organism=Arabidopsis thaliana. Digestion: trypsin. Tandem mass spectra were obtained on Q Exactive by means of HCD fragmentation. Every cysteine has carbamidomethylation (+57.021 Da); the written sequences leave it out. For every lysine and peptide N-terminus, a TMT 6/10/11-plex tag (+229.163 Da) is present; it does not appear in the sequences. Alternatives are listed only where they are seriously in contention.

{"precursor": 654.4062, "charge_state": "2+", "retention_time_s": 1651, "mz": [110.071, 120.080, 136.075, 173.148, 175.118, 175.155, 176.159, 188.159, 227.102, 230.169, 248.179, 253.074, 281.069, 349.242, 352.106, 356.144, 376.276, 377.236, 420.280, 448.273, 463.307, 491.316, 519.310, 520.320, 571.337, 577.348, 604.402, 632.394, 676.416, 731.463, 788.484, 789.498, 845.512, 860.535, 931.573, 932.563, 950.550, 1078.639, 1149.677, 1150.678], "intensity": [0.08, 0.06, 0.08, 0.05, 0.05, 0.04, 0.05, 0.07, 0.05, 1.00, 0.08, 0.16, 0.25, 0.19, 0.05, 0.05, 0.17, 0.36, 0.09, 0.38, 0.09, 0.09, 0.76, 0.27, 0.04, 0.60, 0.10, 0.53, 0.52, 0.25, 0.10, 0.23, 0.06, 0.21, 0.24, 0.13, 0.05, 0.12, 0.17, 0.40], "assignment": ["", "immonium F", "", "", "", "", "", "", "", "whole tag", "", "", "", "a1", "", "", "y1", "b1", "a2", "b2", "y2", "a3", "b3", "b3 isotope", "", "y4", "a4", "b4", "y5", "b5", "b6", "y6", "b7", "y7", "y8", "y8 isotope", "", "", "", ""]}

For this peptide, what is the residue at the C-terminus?
That is lysine (K).

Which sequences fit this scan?
FAAIVGGSK
Confidence in the match: 99%

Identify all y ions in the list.
y1, y2, y4, y5, y6, y7 and y8.